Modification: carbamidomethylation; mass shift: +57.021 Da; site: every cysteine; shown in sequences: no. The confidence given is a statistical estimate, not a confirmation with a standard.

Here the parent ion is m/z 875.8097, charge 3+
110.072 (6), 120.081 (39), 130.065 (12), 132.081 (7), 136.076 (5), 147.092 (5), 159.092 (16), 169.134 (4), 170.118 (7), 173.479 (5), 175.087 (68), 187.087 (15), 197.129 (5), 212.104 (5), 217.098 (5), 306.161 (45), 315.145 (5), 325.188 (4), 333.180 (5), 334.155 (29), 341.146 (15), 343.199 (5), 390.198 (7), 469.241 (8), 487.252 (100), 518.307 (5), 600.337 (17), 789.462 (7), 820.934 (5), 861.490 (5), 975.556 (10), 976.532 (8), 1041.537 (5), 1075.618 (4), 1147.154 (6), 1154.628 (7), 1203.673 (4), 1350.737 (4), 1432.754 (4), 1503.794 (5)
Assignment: FWAGLTPVLHAK(+86.04)ELYNVLPGGEK, 0.35; anything else, 0.65
Peak annotations:
110.072: imm. H
120.081: imm. F
136.076: imm. Y
159.092: imm. W
169.134: int PV-CO
187.087: y4-NH3++
197.129: int PV
212.104: int PGG
306.161: a2+
315.145: int WAG
325.188: int LPGG
333.180: y3+
334.155: b2+
341.146: int PGGE
343.199: int AGLT
390.198: y4+
469.241: y5-H2O+
487.252: y5+
518.307: int PVLHA
600.337: y6+
820.934: y14++
975.556: y17++
1432.754: y12+
1503.794: y13+

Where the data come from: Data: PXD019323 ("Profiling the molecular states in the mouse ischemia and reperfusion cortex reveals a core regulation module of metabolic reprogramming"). This one is from Mus musculus. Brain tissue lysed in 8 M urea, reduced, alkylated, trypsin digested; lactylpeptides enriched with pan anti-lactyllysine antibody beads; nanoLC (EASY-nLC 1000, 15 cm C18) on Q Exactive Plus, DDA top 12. For digestion, trypsin was used. Fragmentation was carried out by HCD, with Q Exactive Plus as the instrument.